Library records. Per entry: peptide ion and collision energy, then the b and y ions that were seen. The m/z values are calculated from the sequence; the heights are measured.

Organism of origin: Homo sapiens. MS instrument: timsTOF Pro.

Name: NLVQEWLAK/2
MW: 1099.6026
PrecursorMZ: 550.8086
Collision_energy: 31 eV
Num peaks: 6
228.134 61 b2
331.234 93 y3
646.356 82 y5
774.414 71 y6
873.483 100 y7
986.567 45 y8

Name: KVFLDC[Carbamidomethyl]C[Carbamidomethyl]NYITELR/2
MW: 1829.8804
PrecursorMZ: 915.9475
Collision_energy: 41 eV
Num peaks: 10
488.323 100 b4
518.293 68 y4
603.350 84 b5
631.377 62 y5
763.381 35 b6
908.484 62 y7
1068.514 29 y8
1313.602 33 b10
1343.572 18 y10
1456.656 27 y11

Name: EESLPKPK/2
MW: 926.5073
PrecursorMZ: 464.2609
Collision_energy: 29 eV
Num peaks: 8
244.166 100 y2
372.261 69 y3
469.313 87 y4
556.261 72 b5
582.397 34 y5
669.429 97 y6
684.356 76 b6
798.472 36 y7